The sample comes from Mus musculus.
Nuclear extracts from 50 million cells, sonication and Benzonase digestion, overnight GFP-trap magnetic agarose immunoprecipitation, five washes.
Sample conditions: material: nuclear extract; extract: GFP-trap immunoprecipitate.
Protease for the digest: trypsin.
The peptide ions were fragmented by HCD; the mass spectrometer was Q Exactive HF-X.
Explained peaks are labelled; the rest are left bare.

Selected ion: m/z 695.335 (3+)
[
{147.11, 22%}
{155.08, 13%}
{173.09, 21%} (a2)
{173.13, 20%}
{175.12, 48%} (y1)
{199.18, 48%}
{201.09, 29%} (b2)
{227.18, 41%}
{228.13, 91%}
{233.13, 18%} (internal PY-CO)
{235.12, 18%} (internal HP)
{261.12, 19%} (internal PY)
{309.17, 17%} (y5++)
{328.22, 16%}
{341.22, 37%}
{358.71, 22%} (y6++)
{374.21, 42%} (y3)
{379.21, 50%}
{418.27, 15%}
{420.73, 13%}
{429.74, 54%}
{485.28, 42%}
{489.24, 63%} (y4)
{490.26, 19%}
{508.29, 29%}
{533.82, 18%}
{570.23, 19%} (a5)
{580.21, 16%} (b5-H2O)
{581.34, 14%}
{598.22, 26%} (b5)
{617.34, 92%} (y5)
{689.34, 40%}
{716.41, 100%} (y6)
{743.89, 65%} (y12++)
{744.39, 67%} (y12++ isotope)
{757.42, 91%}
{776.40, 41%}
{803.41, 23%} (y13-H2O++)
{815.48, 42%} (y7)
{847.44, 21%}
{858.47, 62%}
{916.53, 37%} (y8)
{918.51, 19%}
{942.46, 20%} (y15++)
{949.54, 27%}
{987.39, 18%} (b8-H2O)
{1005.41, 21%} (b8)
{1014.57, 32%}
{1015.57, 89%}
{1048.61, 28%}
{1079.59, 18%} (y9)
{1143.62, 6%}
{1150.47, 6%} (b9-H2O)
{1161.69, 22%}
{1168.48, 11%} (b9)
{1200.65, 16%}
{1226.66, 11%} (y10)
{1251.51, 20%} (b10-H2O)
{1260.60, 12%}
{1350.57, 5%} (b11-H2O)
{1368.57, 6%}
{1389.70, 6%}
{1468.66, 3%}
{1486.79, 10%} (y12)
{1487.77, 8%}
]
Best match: EAMEHPYFYTVVKDQAR, probability 0.99
Monoisotopic mass: 2082.9833 Da
Share of listed intensity explained: 46%
Protein: Casein kinase II subunit alpha (Csnk2a1, Q60737)
Position in protein: 317-333
Organism: Mus musculus
Order not fixed by the main ion series: E1-A2, M3-H5, P6-Y7, Q15-A16
Likely also present: VQIVYKPVDLSK (2+), giving 147.11 [y1] | 228.13 [b2] | 341.22 [b3] | 949.54 [y8] | 1048.61 [y9] | 1161.69 [y10]